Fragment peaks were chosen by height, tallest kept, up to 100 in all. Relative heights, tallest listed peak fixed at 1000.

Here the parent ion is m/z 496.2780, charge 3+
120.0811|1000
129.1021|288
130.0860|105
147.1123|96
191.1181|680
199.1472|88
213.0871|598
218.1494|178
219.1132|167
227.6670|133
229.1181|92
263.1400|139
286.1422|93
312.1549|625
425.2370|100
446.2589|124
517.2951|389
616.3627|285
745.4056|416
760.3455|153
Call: AFPDVLVEVADLAK
P(correct): 0.99
Alternatives: -
Modified residues: none | Theoretical neutral mass: 1485.8079 Da | Precursor mass error: +2.9 ppm | Share of listed intensity explained: 89% | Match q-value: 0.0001 | Protein: tRNA-2-methylthio-N(6)-dimethylallyladenosine synthase (miaB, Q1D5V7) | Species: Myxococcus xanthus | Precursor neutral mass: 1485.812 Da
Marked peaks: 120.0811 = Imm-F, 191.1181 = a2, 312.1549 = internal PDV, 213.0871 = internal PD, 745.4056 = y7, 517.2951 = y5, 129.1021 = y1-18, 616.3627 = y6, 218.1494 = y2, 219.1132 = b2, 446.2589 = y4, 130.0860 = y1-17, 425.2370 = internal PDVL, 147.1123 = y1, 229.1181 = internal VE

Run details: The biological material was derived from Myxococcus xanthus DK 1622. Experimental condition: strain: DK1622 derivative. The peptides result from digestion with trypsin. Source instrument: Q Exactive.